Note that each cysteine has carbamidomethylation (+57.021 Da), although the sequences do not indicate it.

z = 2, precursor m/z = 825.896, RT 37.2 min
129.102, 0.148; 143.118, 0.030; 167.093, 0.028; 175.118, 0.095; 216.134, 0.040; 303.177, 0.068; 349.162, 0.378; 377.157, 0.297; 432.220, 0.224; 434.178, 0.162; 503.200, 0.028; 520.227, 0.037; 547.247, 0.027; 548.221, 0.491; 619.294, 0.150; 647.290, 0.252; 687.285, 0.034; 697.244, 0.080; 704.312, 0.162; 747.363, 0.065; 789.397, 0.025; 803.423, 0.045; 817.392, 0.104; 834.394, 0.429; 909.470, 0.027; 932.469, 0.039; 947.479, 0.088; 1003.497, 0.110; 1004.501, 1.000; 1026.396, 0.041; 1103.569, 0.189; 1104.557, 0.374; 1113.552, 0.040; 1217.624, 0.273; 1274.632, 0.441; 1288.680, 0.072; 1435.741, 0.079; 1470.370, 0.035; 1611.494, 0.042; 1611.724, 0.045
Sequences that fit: {"[Gln->pyro-Glu]-QAGHGNVGISVTDEAGR": 0.99}
Formula: C67H107N23O26; Calculated mass: 1649.7758 Da; Matched intensity: 77%; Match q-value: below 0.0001; Stretches of unproven order: Q1-H4, A15-G16
Peak labels:
y1+: 175.118
y3+: 303.177
y4+: 432.220
y5+: 547.247
y7+: 747.363
y8+: 834.394
y9+: 947.479
y10+: 1004.501
y11+: 1103.569
y13+: 1274.632
b4+: 377.157
b5+: 434.178
b6+: 548.221
b7+: 647.290
b8+: 704.312
b9+: 817.392
b11+: 1003.497
b8-NH3+: 687.285
a4+: 349.162
a6+: 520.227
a7+: 619.294
a9+: 789.397

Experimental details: The sample was prepared from Schistosoma mansoni. Recorded for this sample: material: esophageal fragment; time: adult, 45 days after mouse infection. enzyme=trypsin.